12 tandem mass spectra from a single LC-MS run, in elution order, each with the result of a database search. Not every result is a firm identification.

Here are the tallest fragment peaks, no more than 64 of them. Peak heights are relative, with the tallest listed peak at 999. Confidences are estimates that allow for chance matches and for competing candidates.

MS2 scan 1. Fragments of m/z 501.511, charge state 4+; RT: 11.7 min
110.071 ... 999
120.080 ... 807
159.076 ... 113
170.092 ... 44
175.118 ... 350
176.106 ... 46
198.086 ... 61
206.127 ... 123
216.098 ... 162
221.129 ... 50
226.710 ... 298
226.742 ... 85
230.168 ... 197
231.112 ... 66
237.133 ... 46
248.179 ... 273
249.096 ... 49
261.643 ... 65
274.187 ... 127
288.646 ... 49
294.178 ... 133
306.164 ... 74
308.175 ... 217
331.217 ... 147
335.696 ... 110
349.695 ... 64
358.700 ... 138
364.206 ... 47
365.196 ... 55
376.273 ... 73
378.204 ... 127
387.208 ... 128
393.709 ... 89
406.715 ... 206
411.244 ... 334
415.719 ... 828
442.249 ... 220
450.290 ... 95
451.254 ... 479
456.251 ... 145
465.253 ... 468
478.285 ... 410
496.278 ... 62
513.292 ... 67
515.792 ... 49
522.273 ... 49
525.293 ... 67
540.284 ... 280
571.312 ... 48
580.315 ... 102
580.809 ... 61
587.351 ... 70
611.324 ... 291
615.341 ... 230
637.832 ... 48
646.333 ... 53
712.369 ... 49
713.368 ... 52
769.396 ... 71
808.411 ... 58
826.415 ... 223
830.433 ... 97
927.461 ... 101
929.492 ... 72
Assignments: y1 +R 175.118, y2 +V 274.187, y3 +H 411.244, y3++ 206.127, y4 +E 540.284, y5 +A 611.324, y5++ 306.164, y6 +T 712.369, y7 +G 769.396, y8 +G 826.415, y9 +T 927.461, b1 +[TMT6plex]-T 331.217, b2 +F 478.285, b3 +H 615.341, b3++ 308.175, b4++ +T 358.700, b5++ +G 387.208, b6 +G 830.433, b6++ 415.719, b7 +V 929.492, b7++ 465.253, b11++ 646.333, y4-H2O 522.273, y4-H2O++ 261.643, y8-H2O 808.411, b4-H2O++ 349.695, b5-H2O++ 378.204, b6-H2O++ 406.715, b7-H2O++ 456.251, b9-H2O++ 580.315, a2 450.290, a3 587.351, internal TG 159.076, internal TGG-H2O 198.086, internal TGG 216.098, internal HV 237.133, immonium H 110.071, immonium F 120.080, tag ion 230.168, b9-H2O++ isotope 580.809
Candidates, best first:
#1 [TMT6plex]-TFHTGGVFTGGTAEHVR 99%
Formula: C86[13C]4H136N25[15N]O26 | Bonds covered: 16 of 16 | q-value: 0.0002

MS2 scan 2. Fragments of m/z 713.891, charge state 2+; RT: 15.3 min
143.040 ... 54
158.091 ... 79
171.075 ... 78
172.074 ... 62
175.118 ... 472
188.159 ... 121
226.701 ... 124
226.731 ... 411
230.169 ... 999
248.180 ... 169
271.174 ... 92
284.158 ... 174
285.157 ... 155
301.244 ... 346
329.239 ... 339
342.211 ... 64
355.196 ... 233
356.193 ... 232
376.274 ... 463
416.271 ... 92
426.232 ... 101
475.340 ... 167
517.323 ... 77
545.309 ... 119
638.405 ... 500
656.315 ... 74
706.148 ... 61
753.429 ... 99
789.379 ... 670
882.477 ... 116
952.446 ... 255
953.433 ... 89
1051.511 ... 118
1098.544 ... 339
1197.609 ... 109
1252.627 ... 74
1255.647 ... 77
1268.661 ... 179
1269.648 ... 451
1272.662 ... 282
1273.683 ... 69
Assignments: y1 +K[TMT6plex] 376.274, y2 +V 475.340, y3 +Y 638.405, y4 +D 753.429, y5 +E 882.477, y7 +SE 1098.544, b1 +[TMT6plex]-V 329.239, b2 +S 416.271, b3 +E 545.309, b5 +ED 789.379, b6 +Y 952.446, b7 +V 1051.511, a1 301.244, a3 517.323, tag ion 230.169
Candidates, best first:
#1 [TMT6plex]-VSEEDYVK[TMT6plex] 99%
Formula: C58[13C]8H105N11[15N]2O21 | Bonds covered: 7 of 7 | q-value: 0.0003

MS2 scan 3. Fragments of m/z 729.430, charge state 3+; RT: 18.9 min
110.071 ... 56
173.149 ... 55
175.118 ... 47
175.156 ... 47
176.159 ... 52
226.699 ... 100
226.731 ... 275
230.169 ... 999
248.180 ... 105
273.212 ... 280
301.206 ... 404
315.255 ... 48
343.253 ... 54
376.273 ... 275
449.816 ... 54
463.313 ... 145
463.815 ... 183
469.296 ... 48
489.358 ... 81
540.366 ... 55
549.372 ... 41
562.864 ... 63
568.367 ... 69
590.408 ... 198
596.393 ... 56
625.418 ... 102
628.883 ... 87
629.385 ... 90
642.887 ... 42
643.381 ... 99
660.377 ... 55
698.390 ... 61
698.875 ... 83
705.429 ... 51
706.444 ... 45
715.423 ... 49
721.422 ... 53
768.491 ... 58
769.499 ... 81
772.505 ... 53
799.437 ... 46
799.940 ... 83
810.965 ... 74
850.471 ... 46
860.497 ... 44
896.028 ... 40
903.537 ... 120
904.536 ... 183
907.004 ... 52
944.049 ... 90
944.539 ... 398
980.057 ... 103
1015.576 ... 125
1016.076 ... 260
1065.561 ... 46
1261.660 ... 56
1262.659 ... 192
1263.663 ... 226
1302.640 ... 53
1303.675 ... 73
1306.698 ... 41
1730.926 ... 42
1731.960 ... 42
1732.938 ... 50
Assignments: y1 +K[TMT6plex] 376.273, y2 +L 489.358, y3 +T 590.408, y4 +D 705.429, y6 +PT 903.537, y9 +PTC[Carbamidomethyl] 1261.660, b1 +[TMT6plex]-A 301.206, b3 +PA 469.296, b4 +V 568.367, b5++ +K[TMT6plex] 463.313, a1 273.212, a4 540.366, internal PAVK[TMT6plex] 625.418, tag ion 230.169, y4 isotope 706.444
Candidates, best first:
#1 [TMT6plex]-APAVK[TMT6plex]PTC[Carbamidomethyl]PTDTLK[TMT6plex] 99%
Formula: C89[13C]12H171N20[15N]3O27S | Bonds covered: 9 of 13 | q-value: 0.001

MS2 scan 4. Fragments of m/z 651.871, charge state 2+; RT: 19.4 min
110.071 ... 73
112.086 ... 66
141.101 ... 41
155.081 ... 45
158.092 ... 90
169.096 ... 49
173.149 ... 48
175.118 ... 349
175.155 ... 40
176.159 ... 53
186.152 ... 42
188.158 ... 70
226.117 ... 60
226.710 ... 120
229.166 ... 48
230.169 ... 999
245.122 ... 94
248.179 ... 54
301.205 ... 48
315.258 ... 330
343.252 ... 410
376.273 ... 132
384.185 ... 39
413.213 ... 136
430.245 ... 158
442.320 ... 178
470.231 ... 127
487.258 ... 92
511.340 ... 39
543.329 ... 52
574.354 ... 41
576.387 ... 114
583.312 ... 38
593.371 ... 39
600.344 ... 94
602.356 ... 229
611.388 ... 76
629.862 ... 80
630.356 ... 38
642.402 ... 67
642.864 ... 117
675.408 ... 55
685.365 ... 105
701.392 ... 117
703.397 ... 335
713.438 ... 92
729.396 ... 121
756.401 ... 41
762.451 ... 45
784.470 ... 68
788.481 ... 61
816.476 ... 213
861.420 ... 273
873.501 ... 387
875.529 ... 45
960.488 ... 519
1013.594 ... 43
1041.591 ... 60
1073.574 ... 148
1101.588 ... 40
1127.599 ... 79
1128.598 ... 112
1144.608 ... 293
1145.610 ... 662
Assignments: y1 +R 175.118, y5 487.258, y6 +L 600.344, y7 +T 701.392, y8 +C[Carbamidomethyl] 861.420, y9 +V 960.488, b1 +[TMT6plex]-I 343.252, b2 +V 442.320, b3 +C[Carbamidomethyl] 602.356, b4 +T 703.397, b5 +L 816.476, b6 +G 873.501, b8 +PA 1041.591, y1-NH3 158.092, y2-NH3 245.122, y4-NH3 413.213, y5-NH3 470.231, y6-NH3 583.312, a1 315.258, a3 574.354, a4 675.408, a5 788.481, a8 1013.594, p-H2O++ 642.864, internal PA-CO 141.101, internal GP 155.081, internal PA 169.096, internal GPA 226.117, immonium R-NH3 112.086, tag ion 230.169
Candidates, best first:
#1 [TMT6plex]-IVC[Carbamidomethyl]TLGPASR 99%
Formula: C53[13C]4H100N15[15N]O16S | Bonds covered: 8 of 9 | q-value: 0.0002

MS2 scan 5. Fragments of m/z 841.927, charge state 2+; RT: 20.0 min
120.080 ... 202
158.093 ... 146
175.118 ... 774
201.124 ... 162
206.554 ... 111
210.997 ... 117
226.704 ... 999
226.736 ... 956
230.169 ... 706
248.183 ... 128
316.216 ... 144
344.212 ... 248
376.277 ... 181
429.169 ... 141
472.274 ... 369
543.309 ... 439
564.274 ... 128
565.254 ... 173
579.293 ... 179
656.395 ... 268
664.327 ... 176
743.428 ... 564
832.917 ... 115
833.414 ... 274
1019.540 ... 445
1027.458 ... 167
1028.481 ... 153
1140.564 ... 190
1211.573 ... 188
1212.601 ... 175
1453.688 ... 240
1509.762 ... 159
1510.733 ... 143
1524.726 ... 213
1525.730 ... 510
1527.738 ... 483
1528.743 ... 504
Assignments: y1 +R 175.118, y5 565.254, y6 +V 664.327, y9 +SFE 1027.458, y10 +L 1140.564, y11 +A 1211.573, b1 +[TMT6plex]-N 344.212, b2 +Q 472.274, b3 +A 543.309, b4 +L 656.395, b5 +S 743.428, b7 +FE 1019.540, y1-NH3 158.093, a1 316.216, p-H2O++ 832.917, p-NH3++ 833.414, internal LS 201.124, immonium F 120.080, tag ion 230.169
Candidates, best first:
#1 [TMT6plex]-NQALSFEVTSSDR 99%
Formula: C68[13C]4H116N19[15N]O26 | Bonds covered: 8 of 12 | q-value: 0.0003

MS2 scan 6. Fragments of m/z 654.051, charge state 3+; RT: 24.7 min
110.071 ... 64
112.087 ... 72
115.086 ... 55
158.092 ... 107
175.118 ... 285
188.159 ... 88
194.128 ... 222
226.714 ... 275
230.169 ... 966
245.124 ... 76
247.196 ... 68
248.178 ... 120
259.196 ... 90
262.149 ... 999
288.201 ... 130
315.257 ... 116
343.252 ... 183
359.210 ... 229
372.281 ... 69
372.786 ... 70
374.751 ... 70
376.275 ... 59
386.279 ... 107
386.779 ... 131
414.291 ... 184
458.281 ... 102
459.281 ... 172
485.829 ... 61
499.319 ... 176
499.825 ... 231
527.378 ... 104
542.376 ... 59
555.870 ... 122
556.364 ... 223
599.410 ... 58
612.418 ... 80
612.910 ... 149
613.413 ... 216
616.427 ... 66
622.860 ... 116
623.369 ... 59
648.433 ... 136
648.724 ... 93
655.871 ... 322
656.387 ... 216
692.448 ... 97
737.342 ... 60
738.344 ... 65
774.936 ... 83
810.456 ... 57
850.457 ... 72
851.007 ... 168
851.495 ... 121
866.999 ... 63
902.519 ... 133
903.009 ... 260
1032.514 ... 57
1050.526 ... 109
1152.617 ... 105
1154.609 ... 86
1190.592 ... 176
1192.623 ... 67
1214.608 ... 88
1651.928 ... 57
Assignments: y1 +R 175.118, y2 +S 262.149, y7 737.342, b1 +[TMT6plex]-L 343.252, b2 +A 414.291, b3++ +K[TMT6plex] 386.279, b5++ +PE 499.319, b6++ +I 555.870, b7++ +L 612.418, y1-NH3 158.092, y2-NH3 245.124, a1 315.257, immonium R-NH3 112.087, tag ion 230.169
Candidates, best first:
#1 [TMT6plex]-LAK[TMT6plex]PEILASTTDSR 99%
Formula: C80[13C]8H152N20[15N]2O27 | Bonds covered: 8 of 13 | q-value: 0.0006

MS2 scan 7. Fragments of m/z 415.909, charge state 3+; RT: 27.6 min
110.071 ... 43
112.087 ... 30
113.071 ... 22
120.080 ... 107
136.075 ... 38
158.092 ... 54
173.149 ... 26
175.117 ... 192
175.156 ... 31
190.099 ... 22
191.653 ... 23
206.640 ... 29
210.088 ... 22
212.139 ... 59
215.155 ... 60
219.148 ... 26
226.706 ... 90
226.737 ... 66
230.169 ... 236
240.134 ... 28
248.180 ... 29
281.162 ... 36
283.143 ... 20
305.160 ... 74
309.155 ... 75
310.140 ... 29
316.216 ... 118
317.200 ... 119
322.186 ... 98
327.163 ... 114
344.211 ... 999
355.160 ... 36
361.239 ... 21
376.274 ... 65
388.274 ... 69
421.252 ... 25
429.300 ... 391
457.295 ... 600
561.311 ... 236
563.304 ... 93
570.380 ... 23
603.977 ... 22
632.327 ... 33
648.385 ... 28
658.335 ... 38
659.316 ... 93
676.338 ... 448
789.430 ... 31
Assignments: y1 +R 175.117, y4 +C[Carbamidomethyl]IL 561.311, y4++ 281.162, y5 +D 676.338, y6 +L 789.430, b1 +[TMT6plex]-N 344.211, b2 +I 457.295, b3 +L 570.380, y1-NH3 158.092, y5-H2O 658.335, y5-NH3 659.316, a1 316.216, a2 429.300, immonium R-NH3 112.087, tag ion 230.169
Candidates, best first:
#1 [TMT6plex]-NILDC[Carbamidomethyl]ILR 99%
Formula: C51[13C]4H97N14[15N]O15S | Bonds covered: 5 of 7 | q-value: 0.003

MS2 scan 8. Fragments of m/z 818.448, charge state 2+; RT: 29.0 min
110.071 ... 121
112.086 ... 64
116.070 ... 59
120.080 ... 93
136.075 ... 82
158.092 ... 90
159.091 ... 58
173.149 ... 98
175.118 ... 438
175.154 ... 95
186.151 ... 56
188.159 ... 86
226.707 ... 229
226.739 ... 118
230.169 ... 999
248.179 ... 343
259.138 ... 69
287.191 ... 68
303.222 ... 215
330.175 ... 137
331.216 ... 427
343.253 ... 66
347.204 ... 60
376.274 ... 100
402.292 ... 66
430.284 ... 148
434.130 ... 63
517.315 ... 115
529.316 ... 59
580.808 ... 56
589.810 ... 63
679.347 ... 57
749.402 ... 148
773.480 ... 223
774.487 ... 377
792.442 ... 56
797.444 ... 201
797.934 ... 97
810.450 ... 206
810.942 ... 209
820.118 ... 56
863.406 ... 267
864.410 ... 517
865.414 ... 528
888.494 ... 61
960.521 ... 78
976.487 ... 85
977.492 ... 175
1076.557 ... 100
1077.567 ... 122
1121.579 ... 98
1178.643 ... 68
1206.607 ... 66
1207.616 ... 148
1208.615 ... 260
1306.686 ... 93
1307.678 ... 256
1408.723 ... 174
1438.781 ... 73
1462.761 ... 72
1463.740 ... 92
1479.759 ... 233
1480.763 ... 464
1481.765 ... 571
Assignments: y1 +R 175.118, y3 +AT 347.204, y7 773.480, y11 1206.607, b1 +[TMT6plex]-T 331.216, b2 +V 430.284, b3 +S 517.315, b6 +C[Carbamidomethyl]AD 863.406, b7 +I 976.487, y1-NH3 158.092, y2-NH3 259.138, y3-NH3 330.175, a1 303.222, a2 402.292, internal SC[Carbamidomethyl]AD 434.130, immonium R-NH3 112.086, tag ion 230.169
Candidates, best first:
#1 [TMT6plex]-TVSC[Carbamidomethyl]ADIVTLATR 65%
#2 [TMT6plex]-TVSC[Carbamidomethyl]ADIVTIATR 30%

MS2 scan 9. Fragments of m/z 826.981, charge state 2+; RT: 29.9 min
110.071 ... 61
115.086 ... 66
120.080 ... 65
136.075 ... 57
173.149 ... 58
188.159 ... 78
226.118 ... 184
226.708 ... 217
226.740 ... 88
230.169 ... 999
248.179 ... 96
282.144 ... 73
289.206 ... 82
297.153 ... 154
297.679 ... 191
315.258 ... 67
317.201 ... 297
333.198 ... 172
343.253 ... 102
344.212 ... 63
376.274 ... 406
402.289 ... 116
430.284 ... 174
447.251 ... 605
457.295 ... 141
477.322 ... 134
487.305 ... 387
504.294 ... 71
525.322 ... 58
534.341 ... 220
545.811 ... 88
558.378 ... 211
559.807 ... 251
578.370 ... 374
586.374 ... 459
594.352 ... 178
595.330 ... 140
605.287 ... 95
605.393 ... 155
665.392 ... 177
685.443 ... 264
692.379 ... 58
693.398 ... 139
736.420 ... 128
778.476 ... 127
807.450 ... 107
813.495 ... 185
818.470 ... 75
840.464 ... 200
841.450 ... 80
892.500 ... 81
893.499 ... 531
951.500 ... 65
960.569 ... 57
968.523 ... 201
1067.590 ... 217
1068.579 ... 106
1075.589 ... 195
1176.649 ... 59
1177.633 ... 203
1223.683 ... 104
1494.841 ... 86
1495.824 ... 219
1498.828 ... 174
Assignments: y1 +K[TMT6plex] 376.274, y2 +T 477.322, y3 +T 578.370, y4 +D 693.398, y5 +F 840.464, y6 +Q 968.523, y7 +V 1067.590, y9 +GV 1223.683, b1 +[TMT6plex]-S 317.201, b2 +L 430.284, b3 +G 487.305, b4 +V 586.374, b5 +V 685.443, b6 +Q 813.495, b7 +F 960.569, b8 +D 1075.589, b9 +T 1176.649, y6-NH3 951.500, a1 289.206, a2 402.289, a4 558.378, p-NH3++ 818.470, immonium F 120.080, tag ion 230.169, y7 isotope 1068.579
Candidates, best first:
#1 [TMT6plex]-SLGVVQFDTTK[TMT6plex] 99%
Formula: C69[13C]8H127N15[15N]2O22 | Bonds covered: 10 of 10 | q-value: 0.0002

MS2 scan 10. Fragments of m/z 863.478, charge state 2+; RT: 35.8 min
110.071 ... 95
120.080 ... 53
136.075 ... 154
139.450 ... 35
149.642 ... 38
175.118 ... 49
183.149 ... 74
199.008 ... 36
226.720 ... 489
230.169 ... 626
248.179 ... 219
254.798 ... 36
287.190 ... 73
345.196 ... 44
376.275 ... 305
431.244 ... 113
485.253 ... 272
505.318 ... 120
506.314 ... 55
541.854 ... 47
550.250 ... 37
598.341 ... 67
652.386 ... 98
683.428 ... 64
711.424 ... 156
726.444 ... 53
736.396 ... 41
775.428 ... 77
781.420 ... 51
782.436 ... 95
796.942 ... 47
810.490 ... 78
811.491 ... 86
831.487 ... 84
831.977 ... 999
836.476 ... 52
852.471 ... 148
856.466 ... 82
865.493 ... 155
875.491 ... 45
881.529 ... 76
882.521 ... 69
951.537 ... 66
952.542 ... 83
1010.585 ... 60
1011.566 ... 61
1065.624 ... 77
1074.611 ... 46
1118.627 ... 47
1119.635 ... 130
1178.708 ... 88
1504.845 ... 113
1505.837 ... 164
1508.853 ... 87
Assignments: y1 +K[TMT6plex] 376.275, y2 +E 505.318, y3 +F 652.386, y4 +E 781.420, y5 +A 852.471, y6 +V 951.537, b1 +[TMT6plex]-G 287.190, b5 775.428, b3-CH4SO 485.253, b4-CH4SO 598.341, b5-CH4SO 711.424, b6-CH4SO 810.490, b6-H2O 856.466, b7-CH4SO 881.529, p-CH4SO++ 831.487, immonium F 120.080, tag ion 230.169, y2 isotope 506.314, b7-CH4SO isotope 882.521
Candidates, best first:
#1 [TMT6plex]-GM[Oxidation]DLLVAEFEK[TMT6plex] 99%
Formula: C72[13C]8H130N14[15N]2O23S | Bonds covered: 7 of 10 | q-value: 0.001

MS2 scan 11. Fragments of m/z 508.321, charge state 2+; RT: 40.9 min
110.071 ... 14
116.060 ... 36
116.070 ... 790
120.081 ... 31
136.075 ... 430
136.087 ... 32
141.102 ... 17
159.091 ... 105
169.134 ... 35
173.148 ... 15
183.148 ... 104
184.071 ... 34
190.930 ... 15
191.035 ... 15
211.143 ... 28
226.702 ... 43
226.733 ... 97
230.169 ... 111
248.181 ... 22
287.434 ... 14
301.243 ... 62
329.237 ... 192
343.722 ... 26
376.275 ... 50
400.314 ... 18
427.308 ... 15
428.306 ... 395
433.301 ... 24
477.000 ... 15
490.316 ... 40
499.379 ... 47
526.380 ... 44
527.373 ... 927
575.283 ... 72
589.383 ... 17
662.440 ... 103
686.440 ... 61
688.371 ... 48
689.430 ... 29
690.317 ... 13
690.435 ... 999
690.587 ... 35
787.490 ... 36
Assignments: y1 +P 116.070, b1 +[TMT6plex]-V 329.237, b2 +V 428.306, b3 +V 527.373, b4 +Y 690.435, b5 +P 787.490, y2-H2O 211.143, a1 301.243, a2 400.314, a3 499.379, a4 662.440, immonium Y 136.075, tag ion 230.169
Candidates, best first:
#1 [TMT6plex]-VVVYPIP 99%
Formula: C48[13C]4H83N8[15N]O11 | Bonds covered: 6 of 6 | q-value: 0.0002

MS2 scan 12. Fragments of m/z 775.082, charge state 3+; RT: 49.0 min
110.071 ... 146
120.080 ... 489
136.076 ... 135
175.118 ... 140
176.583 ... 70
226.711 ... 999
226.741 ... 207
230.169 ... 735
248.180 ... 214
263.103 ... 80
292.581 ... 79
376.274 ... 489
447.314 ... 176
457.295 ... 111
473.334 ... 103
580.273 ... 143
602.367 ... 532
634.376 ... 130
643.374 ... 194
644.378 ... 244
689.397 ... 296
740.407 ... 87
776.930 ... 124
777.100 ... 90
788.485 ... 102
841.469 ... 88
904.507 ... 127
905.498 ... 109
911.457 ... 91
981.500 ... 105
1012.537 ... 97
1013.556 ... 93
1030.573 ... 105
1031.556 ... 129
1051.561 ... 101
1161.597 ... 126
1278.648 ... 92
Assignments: y1 +K[TMT6plex] 376.274, y3 +PE 602.367, y4 +S 689.397, b2 +[TMT6plex]-LN 457.295, b3 +W 643.374, b5 +PT 841.469, b7-NH3 1012.537, immonium F 120.080, tag ion 230.169, b7-NH3 isotope 1013.556
Candidates, best first:
#1 [TMT6plex]-LNWPTSTMIFDVSPEK[TMT6plex] 99%
Formula: C101[13C]8H169N21[15N]2O30S | Bonds covered: 6 of 15 | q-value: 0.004

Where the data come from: This sample is of Arabidopsis thaliana origin. The study compares the proteome response to endoplasmic reticulum stress, induced by tunicamycin, in seedlings of two Arabidopsis ecotypes (Col and Ler) differing in stress sensitivity, with a bzip28 bzip60 double mutant in the Col background as a further control. Untreated and treated seedlings were analysed in three biological replicates using TMT isobaric labelling, so each run holds a mix of conditions. Sample conditions: material: whole seedlings. The sample was digested using trypsin. Instrument used: Q Exactive. Fragmentation used: HCD.